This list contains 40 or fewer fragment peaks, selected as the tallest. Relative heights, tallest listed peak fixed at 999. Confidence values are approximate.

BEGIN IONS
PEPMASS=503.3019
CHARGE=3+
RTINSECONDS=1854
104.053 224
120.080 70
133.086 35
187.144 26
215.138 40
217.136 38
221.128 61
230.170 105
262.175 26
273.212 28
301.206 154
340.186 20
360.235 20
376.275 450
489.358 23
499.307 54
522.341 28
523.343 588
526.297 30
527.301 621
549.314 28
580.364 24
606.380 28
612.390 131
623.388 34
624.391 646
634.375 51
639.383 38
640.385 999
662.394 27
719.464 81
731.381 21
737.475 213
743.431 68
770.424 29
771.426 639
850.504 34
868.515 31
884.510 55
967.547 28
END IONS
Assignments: 104.05 (M immonium) | 120.08 (F immonium) | 187.14 (internal-LT-CO) | 215.14 (internal-LT) | 230.17 (tag ion) | 262.18 (y2++) | 273.21 (a1+) | 301.21 (b1+) | 340.19 (internal-PEI) | 360.24 (y4-H2O++) | 376.28 (y1+) | 499.31 (a3+) | 523.34 (y2+) | 527.30 (b3+) | 606.38 (y3-H2O+) | 612.39 (a4+) | 624.39 (y3+) | 640.39 (b4+) | 719.46 (y4-H2O+) | 737.48 (y4+) | 743.43 (a5+) | 771.43 (b5+) | 850.50 (y5-H2O+) | 868.52 (y5+) | 884.51 (b6+) | 967.55 (b7-H2O+)
Peptide call: (tmt)-APEIMLTFK(tmt)
Assignment confidence: 99%
PTMs: a TMT 6/10/11-plex tag on the N-terminus and a TMT 6/10/11-plex tag on K9 | Elemental formula: C65[13C]8H120N12[15N]2O17S | Calculated mass: 1506.8886 Da | Precursor mass error: -3.1 ppm | Explained intensity: 92% | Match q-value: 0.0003 | Species: Chaetomium thermophilum | Order not shown by the fragments: P2-E3

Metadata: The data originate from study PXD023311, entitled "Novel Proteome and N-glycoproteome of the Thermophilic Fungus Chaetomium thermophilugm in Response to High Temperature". Species: Thermochaetoides thermophila. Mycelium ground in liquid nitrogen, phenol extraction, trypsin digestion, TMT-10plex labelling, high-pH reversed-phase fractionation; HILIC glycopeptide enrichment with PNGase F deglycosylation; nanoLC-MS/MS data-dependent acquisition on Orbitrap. Experimental condition: strain: CGMCC 3.17990; material: mycelium; medium: CCM medium; time: 3 days growth; temperature: 30, 50 and 55 °C mixed in one TMT set; fraction: 18. Proteins were digested with trypsin. Setup: Q Exactive Plus, HCD.